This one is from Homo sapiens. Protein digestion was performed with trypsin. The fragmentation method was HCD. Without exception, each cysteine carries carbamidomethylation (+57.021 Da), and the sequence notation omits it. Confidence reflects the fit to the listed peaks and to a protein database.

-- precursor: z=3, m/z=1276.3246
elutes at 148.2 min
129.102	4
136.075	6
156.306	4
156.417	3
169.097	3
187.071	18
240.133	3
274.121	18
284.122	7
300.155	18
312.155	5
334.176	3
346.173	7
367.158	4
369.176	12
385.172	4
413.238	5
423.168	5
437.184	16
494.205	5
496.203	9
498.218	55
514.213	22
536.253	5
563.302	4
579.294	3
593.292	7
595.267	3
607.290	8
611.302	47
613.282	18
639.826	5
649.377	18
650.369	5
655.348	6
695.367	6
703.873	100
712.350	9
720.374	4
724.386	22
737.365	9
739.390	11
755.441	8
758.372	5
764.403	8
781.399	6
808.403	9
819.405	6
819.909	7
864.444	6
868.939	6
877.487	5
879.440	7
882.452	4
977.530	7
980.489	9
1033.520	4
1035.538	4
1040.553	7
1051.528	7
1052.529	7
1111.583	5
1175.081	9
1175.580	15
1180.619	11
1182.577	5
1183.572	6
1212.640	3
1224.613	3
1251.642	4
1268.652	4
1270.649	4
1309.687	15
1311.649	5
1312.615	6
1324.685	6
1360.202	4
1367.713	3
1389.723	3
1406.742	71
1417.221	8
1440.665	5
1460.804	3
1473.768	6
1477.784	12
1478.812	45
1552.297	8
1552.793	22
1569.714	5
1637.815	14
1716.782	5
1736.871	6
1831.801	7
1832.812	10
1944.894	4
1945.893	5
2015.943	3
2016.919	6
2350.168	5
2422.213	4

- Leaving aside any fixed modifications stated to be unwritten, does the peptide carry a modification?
  Yes. Present: cyclisation to pyroglutamate on the N-terminus.

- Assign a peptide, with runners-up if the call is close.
  [Gln->pyro-Glu]-QSLGELIGTLNAAKVPADTEVVCAPPTAYIDFARQK (confident)

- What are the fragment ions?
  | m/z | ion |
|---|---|
| 129.102 | y_1-H2O |
| 136.075 | immonium Y |
| 169.097 | PA internal |
| 187.071 | GE internal |
| 284.122 | PAD internal |
| 300.155 | LGE internal |
| 312.155 | b_3 |
| 369.176 | b_4 |
| 385.172 | PADT internal |
| 413.238 | LGEL internal |
| 498.218 | b_5 |
| 514.213 | PADTE internal |
| 593.292 | b_6-H2O |
| 611.302 | b_6 |
| 613.282 | PADTEV internal |
| 649.377 | y_5 |
| 655.348 | y_11 2+ |
| 695.367 | y_12-NH3 2+ |
| 703.873 | y_12 2+ |
| 724.386 | b_7 |
| 739.390 | y_13 2+ |
| 764.403 | y_6 |
| 781.399 | b_8 |
| 819.405 | y_14 2+ |
| 819.909 | y_14 2+ isotope |
| 864.444 | b_9-H2O |
| 868.939 | y_15 2+ |
| 877.487 | y_7 |
| 882.452 | b_9 |
| 977.530 | b_10-H2O |
| 1033.520 | y_18 2+ |
| 1040.553 | y_8 |
| 1111.583 | y_9 |
| 1175.081 | y_21 2+ |
| 1175.580 | y_21 2+ isotope |
| 1180.619 | b_12 |
| 1212.640 | y_10 |
| 1224.613 | y_22 2+ |
| 1251.642 | b_13 |
| 1270.649 | p-NH3 3+ |
| 1309.687 | y_11 |
| 1389.723 | y_12-NH3 |
| 1406.742 | y_12 |
| 1460.804 | b_15-H2O |
| 1477.784 | y_13 |
| 1478.812 | b_15 |
| 1552.297 | y_29 2+ |
| 1552.793 | y_29 2+ isotope |
| 1637.815 | y_14 |
| 1736.871 | y_15 |
| 2350.168 | b_23 |
Further peaks fit a co-eluting peptide: LCYVALDFEQEMATAASSSSLEK, 2+, precursor 1275.59. Ions: b_2 274.121, b_3 437.184, b_4 536.253, y_5 563.302, b_5 607.290, b_6 720.374, y_7 737.365, y_8 808.403, y_9 879.440, y_10 980.489, y_11 1051.528